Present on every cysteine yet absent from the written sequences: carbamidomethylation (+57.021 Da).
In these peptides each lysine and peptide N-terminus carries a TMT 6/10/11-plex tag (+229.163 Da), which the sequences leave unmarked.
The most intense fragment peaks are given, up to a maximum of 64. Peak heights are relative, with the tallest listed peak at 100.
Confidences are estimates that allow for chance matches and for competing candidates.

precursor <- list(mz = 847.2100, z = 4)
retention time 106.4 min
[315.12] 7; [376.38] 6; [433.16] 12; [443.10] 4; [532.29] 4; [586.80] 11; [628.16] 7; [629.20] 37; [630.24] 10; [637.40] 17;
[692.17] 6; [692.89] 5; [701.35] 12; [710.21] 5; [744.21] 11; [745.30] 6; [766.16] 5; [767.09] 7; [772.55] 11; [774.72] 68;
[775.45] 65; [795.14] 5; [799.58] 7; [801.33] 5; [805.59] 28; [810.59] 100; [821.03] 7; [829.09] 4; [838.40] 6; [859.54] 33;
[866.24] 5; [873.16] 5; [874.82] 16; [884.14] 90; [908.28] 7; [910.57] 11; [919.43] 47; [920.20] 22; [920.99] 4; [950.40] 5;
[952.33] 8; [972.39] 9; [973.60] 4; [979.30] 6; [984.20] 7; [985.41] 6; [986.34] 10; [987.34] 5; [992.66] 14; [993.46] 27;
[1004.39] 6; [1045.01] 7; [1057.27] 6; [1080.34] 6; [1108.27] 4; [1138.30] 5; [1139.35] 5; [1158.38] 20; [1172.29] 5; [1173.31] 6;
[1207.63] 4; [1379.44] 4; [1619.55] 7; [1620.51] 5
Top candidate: PGVVQYLGETQFAPGQWAGVVLDDPVGK, probability 0.99
PTMs: only the fixed ones | Calculated mass: 3384.8124 Da | Explained intensity: 62% | Bonds covered: 14 of 27 | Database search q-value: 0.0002
Fragment ions:
[315.12] 7 "y4++"; [376.38] 6 "n/a"; [433.16] 12 "y2"; [443.10] 4 "n/a"; [532.29] 4 "y3"; [586.80] 11 "b9++"; [628.16] 7 "n/a"; [629.20] 37 "y4"; [630.24] 10 "y4 isotope"; [637.40] 17 "b10++";
[692.17] 6 "b5-H2O"; [692.89] 5 "n/a"; [701.35] 12 "b11++"; [710.21] 5 "b5"; [744.21] 11 "y5"; [745.30] 6 "y5 isotope"; [766.16] 5 "n/a"; [767.09] 7 "n/a"; [772.55] 11 "n/a"; [774.72] 68 "b12++";
[775.45] 65 "n/a"; [795.14] 5 "n/a"; [799.58] 7 "n/a"; [801.33] 5 "n/a"; [805.59] 28 "n/a"; [810.59] 100 "b13++"; [821.03] 7 "n/a"; [829.09] 4 "n/a"; [838.40] 6 "n/a"; [859.54] 33 "n/a";
[866.24] 5 "n/a"; [873.16] 5 "b6"; [874.82] 16 "y15-H2O++"; [884.14] 90 "y15++"; [908.28] 7 "n/a"; [910.57] 11 "y16-H2O++"; [919.43] 47 "y16++"; [920.20] 22 "n/a"; [920.99] 4 "n/a"; [950.40] 5 "n/a";
[952.33] 8 "n/a"; [972.39] 9 "y7"; [973.60] 4 "n/a"; [979.30] 6 "n/a"; [984.20] 7 "n/a"; [985.41] 6 "n/a"; [986.34] 10 "b7"; [987.34] 5 "b7 isotope"; [992.66] 14 "n/a"; [993.46] 27 "y17++";
[1004.39] 6 "n/a"; [1045.01] 7 "n/a"; [1057.27] 6 "n/a"; [1080.34] 6 "n/a"; [1108.27] 4 "n/a"; [1138.30] 5 "n/a"; [1139.35] 5 "n/a"; [1158.38] 20 "b20++"; [1172.29] 5 "n/a"; [1173.31] 6 "n/a";
[1207.63] 4 "b21++"; [1379.44] 4 "n/a"; [1619.55] 7 "b13"; [1620.51] 5 "b13 isotope"

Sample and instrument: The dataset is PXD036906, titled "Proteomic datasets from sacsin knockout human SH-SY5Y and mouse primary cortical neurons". The sample analysed here came from Mus musculus. Digestion protease: trypsin. The data were collected using CID fragmentation. Fragment masses are of low resolution, good to about 0.5 m/z.